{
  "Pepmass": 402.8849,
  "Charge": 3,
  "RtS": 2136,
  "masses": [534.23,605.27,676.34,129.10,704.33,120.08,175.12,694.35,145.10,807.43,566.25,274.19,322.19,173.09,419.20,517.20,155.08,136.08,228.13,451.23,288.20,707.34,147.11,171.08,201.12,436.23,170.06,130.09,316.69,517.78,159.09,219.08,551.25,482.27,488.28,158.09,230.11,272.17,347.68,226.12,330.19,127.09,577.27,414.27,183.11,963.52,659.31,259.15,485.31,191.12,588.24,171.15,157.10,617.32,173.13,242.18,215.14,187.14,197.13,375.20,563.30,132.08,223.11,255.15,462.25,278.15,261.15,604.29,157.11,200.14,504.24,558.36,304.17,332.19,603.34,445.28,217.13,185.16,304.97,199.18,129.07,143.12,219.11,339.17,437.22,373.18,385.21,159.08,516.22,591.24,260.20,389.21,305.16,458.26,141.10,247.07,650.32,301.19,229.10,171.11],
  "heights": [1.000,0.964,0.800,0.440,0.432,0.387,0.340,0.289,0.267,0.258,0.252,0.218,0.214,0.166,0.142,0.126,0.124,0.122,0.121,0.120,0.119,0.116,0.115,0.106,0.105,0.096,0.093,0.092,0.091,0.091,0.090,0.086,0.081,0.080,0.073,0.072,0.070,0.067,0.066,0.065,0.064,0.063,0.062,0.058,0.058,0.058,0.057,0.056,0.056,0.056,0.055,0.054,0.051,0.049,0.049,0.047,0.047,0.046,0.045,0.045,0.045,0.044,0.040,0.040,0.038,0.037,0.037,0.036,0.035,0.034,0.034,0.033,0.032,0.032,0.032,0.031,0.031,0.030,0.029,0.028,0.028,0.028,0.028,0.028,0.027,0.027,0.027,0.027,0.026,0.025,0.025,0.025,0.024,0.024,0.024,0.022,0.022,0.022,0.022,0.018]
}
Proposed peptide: ATAGVLKDEFR
Confidence: 0.99
Mods: none
Precursor mass error: -6.3 ppm
Matched intensity: 37%
Cleavages seen: 8 of 10
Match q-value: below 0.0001
Protein: Biorientation of chromosomes in cell division protein 1-like 1 (Bod1l, E9Q6J5)
Neutral mass: 1205.633 Da
Order not fixed by the main ion series: A1-T2, G4-V5
Explained peaks: imm(F) = 120.08 | a2 = 145.10 | b2-H2O = 155.08 | y1-H2O = 157.11 | y1-NH3 = 158.09 | b2 = 173.09 | y1 = 175.12 | y3 2+ = 226.12 | internal AGV = 228.13 | internal TAG = 230.11 | y2-H2O = 304.17 | y2-NH3 = 305.16 | y2 = 322.19 | y5-NH3 2+ = 339.17 | y5 2+ = 347.68 | y3 = 451.23 | y8 2+ = 482.27 | y9 2+ = 517.78 | y4 = 566.25 | y5-H2O = 676.34 | y5 = 694.35 | y6 = 807.43 | y8 = 963.52

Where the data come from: The biological material was derived from Mus musculus. Proteomic profiling of mouse male germ cells isolated at nine sub-stages of spermatogenesis, from spermatogonia through meiosis to round spermatids. Each sample's peptides were split into five high-pH fractions and each fraction was analysed three times. Conditions of this sample: material: male germ cells; fraction: fraction 1. Proteins were subjected to digestion with trypsin. Setup: Q Exactive HF, HCD.